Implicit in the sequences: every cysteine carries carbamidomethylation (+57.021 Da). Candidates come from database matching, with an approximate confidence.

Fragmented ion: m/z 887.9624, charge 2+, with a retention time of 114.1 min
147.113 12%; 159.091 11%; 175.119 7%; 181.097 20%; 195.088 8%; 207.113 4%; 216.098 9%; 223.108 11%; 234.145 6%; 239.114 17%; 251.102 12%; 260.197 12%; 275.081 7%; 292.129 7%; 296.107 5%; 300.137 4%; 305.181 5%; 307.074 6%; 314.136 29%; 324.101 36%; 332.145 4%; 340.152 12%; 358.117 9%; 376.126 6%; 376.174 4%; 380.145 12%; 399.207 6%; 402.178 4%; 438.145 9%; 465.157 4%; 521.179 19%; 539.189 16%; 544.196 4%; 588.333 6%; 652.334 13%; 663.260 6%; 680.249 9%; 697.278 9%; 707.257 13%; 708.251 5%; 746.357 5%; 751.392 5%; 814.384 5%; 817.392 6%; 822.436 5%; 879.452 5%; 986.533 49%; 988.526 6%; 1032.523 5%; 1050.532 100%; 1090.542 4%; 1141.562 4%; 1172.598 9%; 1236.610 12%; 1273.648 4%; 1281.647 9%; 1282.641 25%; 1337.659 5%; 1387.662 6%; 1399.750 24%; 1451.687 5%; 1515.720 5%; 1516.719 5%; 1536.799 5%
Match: HTHPVLYLFYEDIK
Probability correct: 90%
Alternatives: none in contention
Bond coverage: 5 of 13
Protein's organism: Rattus norvegicus
Neutral mass: 1773.910 Da
Annotation: {"147.113": "y1 +K", "260.197": "y2 +I", "1090.542": "y8", "1399.750": "y11 +PVL", "1536.799": "y12 +H", "239.114": "b2 +HT", "376.174": "b3 +H", "1515.720": "b12", "879.452": "precursor-17^2", "1516.719": "b12 isotope"}
Further peaks fit a co-eluting peptide: YCNTWPMAVSM[Oxidation]LASK (2+), giving y2 234.145, y3 305.181, b2 324.101, b3 438.145, b4 539.189, y6 652.334, y8 822.436, y10 1050.532, y11 1236.610, y12 1337.659

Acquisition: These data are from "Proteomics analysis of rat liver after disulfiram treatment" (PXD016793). Organism(s): Rattus norvegicus. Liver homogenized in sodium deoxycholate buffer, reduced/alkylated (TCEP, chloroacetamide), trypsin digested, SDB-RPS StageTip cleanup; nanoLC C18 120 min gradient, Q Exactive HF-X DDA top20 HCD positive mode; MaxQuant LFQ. Conditions of this sample: strain: Sprague-Dawley; material: liver; treatment: none (standard diet alone); dose: 0 mg/kg body weight; medium: standard diet; time: 12 weeks. Proteolysis was carried out with trypsin. Fragmentation technique: HCD.